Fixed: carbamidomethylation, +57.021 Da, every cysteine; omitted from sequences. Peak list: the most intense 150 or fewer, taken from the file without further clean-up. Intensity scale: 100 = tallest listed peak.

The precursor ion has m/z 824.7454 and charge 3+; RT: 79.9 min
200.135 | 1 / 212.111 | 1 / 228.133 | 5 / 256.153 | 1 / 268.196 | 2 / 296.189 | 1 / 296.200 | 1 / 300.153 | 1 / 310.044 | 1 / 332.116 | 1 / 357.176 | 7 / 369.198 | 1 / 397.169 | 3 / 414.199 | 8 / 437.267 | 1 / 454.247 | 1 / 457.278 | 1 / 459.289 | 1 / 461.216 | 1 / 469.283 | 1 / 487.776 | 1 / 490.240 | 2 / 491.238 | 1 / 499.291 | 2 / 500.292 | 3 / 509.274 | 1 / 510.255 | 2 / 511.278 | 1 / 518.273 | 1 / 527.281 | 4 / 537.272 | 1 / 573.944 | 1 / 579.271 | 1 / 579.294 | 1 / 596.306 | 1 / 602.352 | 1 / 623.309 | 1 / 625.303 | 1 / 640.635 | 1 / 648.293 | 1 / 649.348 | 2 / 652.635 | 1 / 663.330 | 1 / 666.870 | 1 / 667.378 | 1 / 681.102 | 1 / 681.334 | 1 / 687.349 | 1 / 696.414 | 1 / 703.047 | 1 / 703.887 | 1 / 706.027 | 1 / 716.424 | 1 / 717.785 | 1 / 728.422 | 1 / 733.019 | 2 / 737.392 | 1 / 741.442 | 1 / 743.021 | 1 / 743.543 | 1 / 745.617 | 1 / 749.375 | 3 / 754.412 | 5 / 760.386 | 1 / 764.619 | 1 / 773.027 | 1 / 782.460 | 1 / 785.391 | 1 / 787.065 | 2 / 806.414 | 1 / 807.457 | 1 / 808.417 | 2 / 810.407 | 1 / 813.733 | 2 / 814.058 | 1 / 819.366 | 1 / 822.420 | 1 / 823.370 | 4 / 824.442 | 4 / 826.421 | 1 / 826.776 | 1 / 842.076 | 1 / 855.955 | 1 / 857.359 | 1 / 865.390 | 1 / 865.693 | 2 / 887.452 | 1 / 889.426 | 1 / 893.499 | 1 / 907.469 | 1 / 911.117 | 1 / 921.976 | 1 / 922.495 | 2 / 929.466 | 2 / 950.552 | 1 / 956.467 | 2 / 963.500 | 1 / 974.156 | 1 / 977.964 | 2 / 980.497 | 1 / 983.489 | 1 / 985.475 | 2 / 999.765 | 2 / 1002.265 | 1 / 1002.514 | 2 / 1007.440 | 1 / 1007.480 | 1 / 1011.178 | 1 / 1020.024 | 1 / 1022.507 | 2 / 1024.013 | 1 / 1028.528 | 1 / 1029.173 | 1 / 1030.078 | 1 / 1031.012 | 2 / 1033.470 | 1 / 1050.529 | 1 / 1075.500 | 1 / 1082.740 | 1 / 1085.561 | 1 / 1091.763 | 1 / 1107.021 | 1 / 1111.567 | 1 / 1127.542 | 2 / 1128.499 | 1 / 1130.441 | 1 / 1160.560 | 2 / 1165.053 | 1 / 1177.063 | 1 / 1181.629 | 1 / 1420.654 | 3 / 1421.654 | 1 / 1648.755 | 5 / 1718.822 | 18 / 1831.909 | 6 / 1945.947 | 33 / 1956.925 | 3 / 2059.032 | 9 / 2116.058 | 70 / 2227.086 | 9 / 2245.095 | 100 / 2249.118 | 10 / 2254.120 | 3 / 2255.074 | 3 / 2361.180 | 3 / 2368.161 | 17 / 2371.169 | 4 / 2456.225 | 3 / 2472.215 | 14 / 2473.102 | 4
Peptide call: NIEGINLANLMESAIENRPDMK (99%)
Modified residues: none
Elemental formula: C103H174N30O36S2
Calculated monoisotopic mass: 2471.2148 Da
Precursor error: -0.2 ppm
Share of listed intensity explained: 63%
Bonds covered: 13 of 21
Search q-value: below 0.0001
Source protein: Outer membrane efflux protein (Fjoh_4293, A5FBX4)
Location: 224-245
Organism: Flavobacterium johnsoniae
Measured neutral mass: 2471.214 Da
Residues whose order the peaks leave open: N1-I2, A8-L10, M11-E12, N17-R18, P19-K22
Annotated peaks: 200.135 (a2); 228.133 (b2); 300.153 (internal-IEG); 357.176 (b3); 397.169 (b4-NH3); 414.199 (b4); 490.240 (y4); 499.291 (a5); 509.274 (b5-H2O); 510.255 (b5-NH3); 527.281 (b5); 537.272 (y9^2+); 623.309 (b6-H2O); 706.027 (y19^3+); 737.392 (b7-NH3); 754.412 (b7); 760.386 (y6); 808.417 (b8-NH3); 889.426 (y7); 983.489 (b18-NH3^2+); 985.475 (y8-NH3); 1002.514 (y8); 1160.560 (y10); 1420.654 (y12); 1421.654 (y12 13C); 1718.822 (y15); 1831.909 (y16); 1945.947 (y17); 2059.032 (y18); 2116.058 (y19); 2227.086 (y20-H2O); 2245.095 (y20); 2472.215 (prec)

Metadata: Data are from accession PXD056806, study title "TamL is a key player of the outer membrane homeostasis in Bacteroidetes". The biological material was derived from Flavobacterium johnsoniae. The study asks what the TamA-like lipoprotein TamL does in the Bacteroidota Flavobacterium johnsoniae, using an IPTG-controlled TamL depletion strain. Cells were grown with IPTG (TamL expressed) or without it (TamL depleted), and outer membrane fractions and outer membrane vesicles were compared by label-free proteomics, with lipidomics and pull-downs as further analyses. Proteins were digested with trypsin. Acquisition was done on timsTOF Pro.